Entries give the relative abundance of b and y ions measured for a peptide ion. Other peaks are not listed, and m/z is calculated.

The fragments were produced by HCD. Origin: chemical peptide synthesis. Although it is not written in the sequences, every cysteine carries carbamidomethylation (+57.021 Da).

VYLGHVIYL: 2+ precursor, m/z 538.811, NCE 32
132.102 = 72% = y(1)+
263.139 = 35% = b(2)+
295.165 = 76% = y(2)+
335.190 = 9% = b(6)++
408.249 = 17% = y(3)+
570.303 = 94% = b(5)+
669.372 = 100% = b(6)+
782.456 = 81% = b(7)+
814.482 = 20% = y(7)+
945.519 = 21% = b(8)+
977.545 = 12% = y(8)+

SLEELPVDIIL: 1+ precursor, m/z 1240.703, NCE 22
459.209 = 8% = b(4)+
572.293 = 21% = b(5)+
669.418 = 73% = y(6)+
768.414 = 9% = b(7)+
782.502 = 9% = y(7)+
883.441 = 24% = b(8)+
911.545 = 4% = y(8)+
996.525 = 100% = b(9)+
1109.609 = 78% = b(10)+

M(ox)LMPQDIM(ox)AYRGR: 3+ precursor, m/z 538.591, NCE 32
175.119 = 5% = y(1)+
232.140 = 2% = y(2)+
261.127 = 23% = b(2)+
392.167 = 17% = b(3)+
441.734 = 12% = y(7)++
499.248 = 4% = y(8)++
563.277 = 8% = y(9)++
611.803 = 100% = y(10)++
622.342 = 2% = y(5)+
677.324 = 20% = y(11)++
733.866 = 4% = y(12)++

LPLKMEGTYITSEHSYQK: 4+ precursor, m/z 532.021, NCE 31
147.113 = 44% = y(1)+
211.144 = 45% = b(2)+
275.171 = 11% = y(2)+
331.666 = 20% = y(5)++
438.235 = 19% = y(3)+
439.704 = 27% = y(7)++
490.228 = 92% = y(8)++
517.273 = 6% = b(9)++
525.267 = 46% = y(4)+
546.770 = 62% = y(9)++
601.286 = 39% = y(15)+++
628.301 = 39% = y(10)++
638.980 = 17% = y(16)+++
662.326 = 49% = y(5)+
671.331 = 77% = y(17)+++
707.336 = 22% = y(12)++
769.428 = 5% = b(7)+
771.857 = 18% = y(13)++
791.368 = 24% = y(6)+
837.377 = 45% = y(14)++
870.475 = 17% = b(8)+
878.400 = 62% = y(7)+
901.425 = 46% = y(15)++
957.967 = 5% = y(16)++
979.448 = 100% = y(8)+
1033.539 = 15% = b(9)+
1092.532 = 19% = y(9)+

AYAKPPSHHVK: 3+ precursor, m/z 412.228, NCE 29
147.113 = 12% = y(1)+
235.108 = 22% = b(2)+
246.181 = 10% = y(2)+
314.676 = 2% = b(6)++
352.696 = 10% = y(6)++
383.240 = 10% = y(3)+
401.222 = 99% = y(7)++
465.269 = 10% = y(8)++
500.788 = 7% = y(9)++
520.299 = 4% = y(4)+
582.320 = 9% = y(10)++
607.331 = 3% = y(5)+
704.384 = 32% = y(6)+
801.437 = 100% = y(7)+
852.436 = 3% = b(8)+

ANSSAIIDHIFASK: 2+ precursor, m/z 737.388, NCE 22
147.113 = 10% = y(1)+
186.087 = 22% = b(2)+
234.145 = 26% = y(2)+
273.119 = 14% = b(3)+
305.182 = 27% = y(3)+
360.151 = 10% = b(4)+
431.188 = 27% = b(5)+
452.250 = 33% = y(4)+
522.298 = 3% = y(9)++
544.273 = 35% = b(6)+
557.816 = 10% = y(10)++
565.334 = 10% = y(5)+
601.332 = 29% = y(11)++
644.848 = 77% = y(12)++
657.357 = 8% = b(7)+
701.870 = 19% = y(13)++
702.393 = 28% = y(6)+
772.384 = 9% = b(8)+
817.420 = 60% = y(7)+
909.442 = 7% = b(9)+
930.504 = 100% = y(8)+
1022.527 = 20% = b(10)+
1043.588 = 64% = y(9)+
1114.625 = 28% = y(10)+
1169.595 = 16% = b(11)+
1201.658 = 20% = y(11)+
1240.632 = 21% = b(12)+
1288.690 = 15% = y(12)+
1327.664 = 6% = b(13)+

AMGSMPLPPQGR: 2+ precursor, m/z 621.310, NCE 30
175.119 = 6% = y(1)+
203.085 = 9% = b(2)+
232.140 = 2% = y(2)+
260.106 = 6% = b(3)+
347.138 = 14% = b(4)+
382.724 = 7% = y(7)++
448.245 = 2% = y(8)++
457.252 = 2% = y(4)+
478.179 = 4% = b(5)+
491.761 = 2% = y(9)++
554.305 = 42% = y(5)+
667.389 = 5% = y(6)+
764.441 = 100% = y(7)+
895.482 = 6% = y(8)+
982.514 = 22% = y(9)+
1039.535 = 12% = y(10)+

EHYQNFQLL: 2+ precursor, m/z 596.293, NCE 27
132.102 = 22% = y(1)+
245.186 = 49% = y(2)+
267.109 = 8% = b(2)+
336.640 = 2% = b(5)++
410.175 = 35% = b(6)++
430.172 = 7% = b(3)+
474.204 = 18% = b(7)++
530.746 = 8% = b(8)++
558.231 = 11% = b(4)+
672.274 = 40% = b(5)+
819.342 = 43% = b(6)+
947.401 = 100% = b(7)+
1060.485 = 17% = b(8)+

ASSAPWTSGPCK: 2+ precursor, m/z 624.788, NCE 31
147.113 = 29% = y(1)+
159.076 = 15% = b(2)+
246.108 = 9% = b(3)+
307.143 = 3% = y(2)+
317.146 = 5% = b(4)+
404.196 = 8% = y(3)+
461.218 = 13% = y(4)+
466.718 = 65% = y(8)++
502.237 = 7% = y(9)++
548.250 = 15% = y(5)+
649.297 = 28% = y(6)+
835.377 = 17% = y(7)+
932.429 = 100% = y(8)+
1003.467 = 9% = y(9)+
1090.499 = 8% = y(10)+